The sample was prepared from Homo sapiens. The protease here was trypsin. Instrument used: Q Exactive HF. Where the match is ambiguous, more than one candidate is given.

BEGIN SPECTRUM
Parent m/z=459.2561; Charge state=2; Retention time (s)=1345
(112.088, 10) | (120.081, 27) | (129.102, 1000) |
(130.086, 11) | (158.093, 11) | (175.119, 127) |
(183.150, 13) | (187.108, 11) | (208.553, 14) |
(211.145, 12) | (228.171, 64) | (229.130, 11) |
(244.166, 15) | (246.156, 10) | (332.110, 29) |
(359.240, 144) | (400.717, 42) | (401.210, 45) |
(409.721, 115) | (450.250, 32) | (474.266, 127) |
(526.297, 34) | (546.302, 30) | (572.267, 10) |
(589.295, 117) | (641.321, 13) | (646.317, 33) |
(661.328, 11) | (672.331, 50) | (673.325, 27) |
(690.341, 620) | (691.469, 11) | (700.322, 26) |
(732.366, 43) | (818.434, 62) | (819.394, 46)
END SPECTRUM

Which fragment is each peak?
y1	175.119
y2	246.156
y3	359.240
y4	474.266
y5	589.295
y6	690.341
y7	818.434
y7++	409.721
b2	228.171
y1-NH3	158.093
y2-NH3	229.130
y5-NH3	572.267
y6-H2O	672.331
y7-H2O++	400.717
y7-NH3++	401.210
b2-NH3	211.145
precursor-H2O++	450.250
internal-TDD	332.110
imm. R-NH3	112.088

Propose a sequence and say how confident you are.
VKTDDIAR, secure
Looks chimeric with: VSADNTVGR, charge 2, m/z 459.74; its peaks: b2 187.108, y5 546.302, y6 661.328, y7 732.366, y8 819.394